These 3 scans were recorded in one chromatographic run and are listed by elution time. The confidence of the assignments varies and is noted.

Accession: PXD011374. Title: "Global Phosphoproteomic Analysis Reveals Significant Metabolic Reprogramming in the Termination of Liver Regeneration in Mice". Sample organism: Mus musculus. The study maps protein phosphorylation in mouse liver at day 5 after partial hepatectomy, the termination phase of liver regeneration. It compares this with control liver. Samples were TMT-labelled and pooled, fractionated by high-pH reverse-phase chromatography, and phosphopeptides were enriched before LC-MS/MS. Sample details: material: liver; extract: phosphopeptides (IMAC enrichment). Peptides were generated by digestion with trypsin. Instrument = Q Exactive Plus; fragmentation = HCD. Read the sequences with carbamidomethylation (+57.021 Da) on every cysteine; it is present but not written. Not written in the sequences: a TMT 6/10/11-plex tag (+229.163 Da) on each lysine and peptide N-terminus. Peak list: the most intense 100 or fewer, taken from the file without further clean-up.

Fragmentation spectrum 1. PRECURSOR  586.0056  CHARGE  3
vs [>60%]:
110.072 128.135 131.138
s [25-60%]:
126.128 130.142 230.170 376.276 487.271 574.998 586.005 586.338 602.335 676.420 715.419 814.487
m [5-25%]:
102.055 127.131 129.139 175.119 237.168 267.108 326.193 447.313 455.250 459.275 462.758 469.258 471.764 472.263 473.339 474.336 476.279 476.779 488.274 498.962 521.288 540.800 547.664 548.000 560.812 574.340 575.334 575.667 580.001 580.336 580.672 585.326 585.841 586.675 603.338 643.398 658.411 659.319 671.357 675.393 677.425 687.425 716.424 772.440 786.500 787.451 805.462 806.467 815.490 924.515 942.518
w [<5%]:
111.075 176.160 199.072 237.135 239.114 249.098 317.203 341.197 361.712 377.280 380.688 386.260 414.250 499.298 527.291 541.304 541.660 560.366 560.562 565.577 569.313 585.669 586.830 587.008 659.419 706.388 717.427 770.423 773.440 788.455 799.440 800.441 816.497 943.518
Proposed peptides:
1) ERWLQVLGELQR	0.55
2) something unlisted	0.45
Peak assignments:
102.055: imm E
126.128: reporter ion
127.131: reporter ion
128.135: reporter ion
129.139: reporter ion
130.142: reporter ion
131.138: reporter ion
175.119: y(1)
462.758: b(5)-H2O++
471.764: b(5)++
472.263: b(5)++ isotope
527.291: y(4)-H2O
580.001: precursor-H2O+++
580.336: precursor-H2O+++ isotope
580.672: precursor-H2O+++ 2nd isotope
602.335: y(5)
603.338: y(5) isotope
715.419: y(6)
716.424: y(6) isotope
717.427: y(6) 2nd isotope
814.487: b(4)
815.490: b(4) isotope
816.497: b(4) 2nd isotope
924.515: b(5)-H2O
942.518: b(5)
943.518: b(5) isotope

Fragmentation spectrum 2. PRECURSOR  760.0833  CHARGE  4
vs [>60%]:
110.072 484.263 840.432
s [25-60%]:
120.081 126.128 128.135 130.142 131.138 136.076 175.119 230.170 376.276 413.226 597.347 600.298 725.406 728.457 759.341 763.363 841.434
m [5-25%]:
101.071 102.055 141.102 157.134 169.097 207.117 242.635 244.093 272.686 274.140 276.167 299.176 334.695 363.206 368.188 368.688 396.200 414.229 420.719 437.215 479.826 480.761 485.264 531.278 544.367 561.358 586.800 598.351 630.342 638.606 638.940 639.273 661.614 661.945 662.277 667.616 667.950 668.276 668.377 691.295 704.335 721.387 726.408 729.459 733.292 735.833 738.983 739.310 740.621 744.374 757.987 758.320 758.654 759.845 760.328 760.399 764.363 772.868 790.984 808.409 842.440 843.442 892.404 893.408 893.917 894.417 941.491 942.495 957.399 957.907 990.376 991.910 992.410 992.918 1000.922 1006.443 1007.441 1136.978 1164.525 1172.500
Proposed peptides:
1) WDS(+79.97)YENFNQHHEDSVDGALAHTR	0.99
Precursor mass error: +1.6 ppm
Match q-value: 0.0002
Protein: Tensin-2 (Tns2, Q8CGB6)
Peak assignments:
101.071: imm Q
102.055: imm E
110.072: imm H
120.081: imm F
126.128: reporter ion
128.135: reporter ion
130.142: reporter ion
131.138: reporter ion
136.076: imm Y
175.119: y(1)
207.117: y(3)++
230.170: tag ion
242.635: y(4)++
244.093: internal EN
276.167: y(2)
299.176: y(5)++
334.695: y(6)++
363.206: y(7)++
396.200: y(3)-NH3
413.226: y(3)
414.229: y(3) isotope
420.719: y(8)++
484.263: y(4)
485.264: y(4) isotope
531.278: b(2)
597.347: y(5)
598.351: y(5) isotope
600.298: b(3)-H3PO4
668.377: y(6)
704.335: y(13)++
725.406: y(7)
726.408: y(7) isotope
733.292: b(15)+++
763.363: b(4)-H3PO4
764.363: b(4)-H3PO4 isotope
772.868: y(14)++
840.432: y(8)
841.434: y(8) isotope
842.440: y(8) 2nd isotope
892.404: b(5)-H3PO4
893.408: b(5)-H3PO4 isotope
957.399: b(13)-H3PO4++
957.907: b(13)-H3PO4++ isotope
990.376: b(5)
1000.922: b(14)-H3PO4++
1006.443: b(6)-H3PO4
1007.441: b(6)-H3PO4 isotope

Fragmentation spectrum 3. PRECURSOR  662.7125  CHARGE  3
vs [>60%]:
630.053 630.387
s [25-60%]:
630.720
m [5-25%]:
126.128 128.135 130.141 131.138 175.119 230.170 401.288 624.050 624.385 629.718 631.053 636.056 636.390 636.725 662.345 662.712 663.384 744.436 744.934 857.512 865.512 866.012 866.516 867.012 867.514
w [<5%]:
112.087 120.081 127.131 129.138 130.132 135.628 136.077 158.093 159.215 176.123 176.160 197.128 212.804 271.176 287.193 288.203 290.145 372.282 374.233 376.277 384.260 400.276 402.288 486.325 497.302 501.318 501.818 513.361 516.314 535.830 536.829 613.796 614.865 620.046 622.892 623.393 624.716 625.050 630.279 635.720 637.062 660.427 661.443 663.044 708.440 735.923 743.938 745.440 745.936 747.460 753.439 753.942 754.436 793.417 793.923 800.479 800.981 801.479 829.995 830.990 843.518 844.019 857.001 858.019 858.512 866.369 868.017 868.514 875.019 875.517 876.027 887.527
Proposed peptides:
1) GLLFS(+79.97)ASKQDLLR	0.55
2) GLLFSAS(+79.97)KQDLLR	0.45
These differ only in where the modification sits.
Protein: SEC14-like protein 2 (Sec14l2, Q99J08)
Peak assignments, taking the likeliest candidate:
112.087: imm R-NH3
120.081: imm F
126.128: reporter ion
127.131: reporter ion
128.135: reporter ion
129.138: reporter ion
130.132: reporter ion
130.141: reporter ion
131.138: reporter ion
158.093: y(1)-NH3
175.119: y(1)
176.123: y(1) isotope
230.170: tag ion
271.176: y(2)-NH3
287.193: b(1)
288.203: y(2)
372.282: a(2)
384.260: y(3)-NH3
400.276: b(2)
401.288: y(3)
402.288: y(3) isotope
486.325: internal KQ
501.318: y(6)++
501.818: y(6)++ isotope
513.361: b(3)
516.314: y(4)
535.830: y(7)-H2O++
614.865: y(9)-H3PO4++
622.892: b(8)-H3PO4++
623.393: b(8)-H3PO4++ isotope
630.053: precursor-H3PO4+++
630.387: precursor-H3PO4+++ isotope
630.720: precursor-H3PO4+++ 2nd isotope
631.053: precursor-H3PO4+++ 3rd isotope
660.427: b(4)
662.712: precursor+++
663.044: precursor+++ isotope
744.436: b(10)-H3PO4++
744.934: b(10)-H3PO4++ isotope
745.440: b(10)-H3PO4++ 2nd isotope
745.936: b(10)-H3PO4++ 3rd isotope
793.417: b(10)++
793.923: b(10)++ isotope
800.479: b(6)-H3PO4
800.981: b(11)-H3PO4++
801.479: b(11)-H3PO4++ isotope
857.512: b(12)-H3PO4++
858.019: b(12)-H3PO4++ isotope
887.527: b(7)-H3PO4